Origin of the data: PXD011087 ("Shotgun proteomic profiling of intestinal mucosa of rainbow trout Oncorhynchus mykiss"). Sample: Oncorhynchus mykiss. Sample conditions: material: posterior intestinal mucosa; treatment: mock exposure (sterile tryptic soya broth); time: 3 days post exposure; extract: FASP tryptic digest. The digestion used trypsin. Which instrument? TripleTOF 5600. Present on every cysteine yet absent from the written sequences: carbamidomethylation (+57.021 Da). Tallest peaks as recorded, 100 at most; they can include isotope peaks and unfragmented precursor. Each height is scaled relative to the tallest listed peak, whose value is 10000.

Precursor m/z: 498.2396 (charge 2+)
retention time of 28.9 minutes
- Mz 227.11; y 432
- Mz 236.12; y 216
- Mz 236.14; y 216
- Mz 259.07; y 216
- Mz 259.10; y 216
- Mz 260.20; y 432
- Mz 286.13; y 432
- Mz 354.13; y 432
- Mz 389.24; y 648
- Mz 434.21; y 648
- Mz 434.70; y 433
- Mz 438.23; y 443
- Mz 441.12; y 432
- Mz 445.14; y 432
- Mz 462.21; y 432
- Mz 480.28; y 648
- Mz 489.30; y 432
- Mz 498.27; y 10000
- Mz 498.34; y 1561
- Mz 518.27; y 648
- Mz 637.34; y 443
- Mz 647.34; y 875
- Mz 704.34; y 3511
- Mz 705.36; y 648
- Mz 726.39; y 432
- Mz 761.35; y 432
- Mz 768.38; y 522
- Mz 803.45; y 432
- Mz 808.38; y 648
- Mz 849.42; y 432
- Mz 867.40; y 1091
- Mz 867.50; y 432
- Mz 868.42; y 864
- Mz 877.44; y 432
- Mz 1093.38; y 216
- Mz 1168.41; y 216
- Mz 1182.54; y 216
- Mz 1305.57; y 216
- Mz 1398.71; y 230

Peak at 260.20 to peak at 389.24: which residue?
Gap of 129.04 observed, consistent with residue mass 129.04 for glutamate (E).

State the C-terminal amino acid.
Residue: lysine (K).

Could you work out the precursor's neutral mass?
994.465 Da, found by subtracting 1.00728 from the m/z and multiplying the difference by 2.

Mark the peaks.
- y2 +LK, 260.20
- y3 +E, 389.24
- y4 +E, 518.27
- y5 +E, 647.34
- y6 +G, 704.34
- y7 +Y, 867.40
- y7^2, 434.21
- y7-18, 849.42

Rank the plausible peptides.
GAYGEEELK (0.99)

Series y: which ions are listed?
y2, y3, y4, y5, y6 and y7.

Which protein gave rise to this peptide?
Vitellogenin domain-containing protein (A0A8C7PGS0), residues 1720 to 1728 (other genes whose proteins hold it: 6).